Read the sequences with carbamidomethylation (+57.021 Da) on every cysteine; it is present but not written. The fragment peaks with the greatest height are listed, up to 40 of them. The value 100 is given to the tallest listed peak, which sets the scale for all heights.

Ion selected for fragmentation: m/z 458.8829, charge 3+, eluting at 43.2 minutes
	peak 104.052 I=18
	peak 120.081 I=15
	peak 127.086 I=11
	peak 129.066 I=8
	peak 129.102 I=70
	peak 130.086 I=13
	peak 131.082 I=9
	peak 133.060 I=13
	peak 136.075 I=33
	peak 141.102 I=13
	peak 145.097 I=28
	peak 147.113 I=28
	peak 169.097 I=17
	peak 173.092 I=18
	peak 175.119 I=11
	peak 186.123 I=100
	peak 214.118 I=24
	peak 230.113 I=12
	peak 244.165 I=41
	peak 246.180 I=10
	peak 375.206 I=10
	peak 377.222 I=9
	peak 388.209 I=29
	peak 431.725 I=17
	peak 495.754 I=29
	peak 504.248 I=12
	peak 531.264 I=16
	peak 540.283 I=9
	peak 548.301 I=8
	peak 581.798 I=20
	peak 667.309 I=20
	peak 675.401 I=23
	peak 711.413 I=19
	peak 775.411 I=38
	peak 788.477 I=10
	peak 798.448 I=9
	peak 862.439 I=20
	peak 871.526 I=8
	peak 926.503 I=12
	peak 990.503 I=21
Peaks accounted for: 147.113 is y1, 246.180 is y2, 377.222 is y3, 540.283 is y4, 129.102 is y1-H2O, 130.086 is y1-NH3, 104.052 is M immonium, 136.075 is Y immonium
Top candidate: DQNGKEYYMVK [high]
Modified residues: none
Theoretical neutral mass: 1373.6286 Da
Matched intensity: 23%
Backbone bonds with an ion: 4 of 10
Neutral mass: 1373.627 Da
Residues whose order the peaks leave open: D1-Y7

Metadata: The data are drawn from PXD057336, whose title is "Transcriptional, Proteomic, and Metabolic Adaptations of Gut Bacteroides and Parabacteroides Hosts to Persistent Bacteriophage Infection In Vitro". The sample was digested using trypsin. Instrument: Orbitrap Exploris 480; fragmentation: HCD.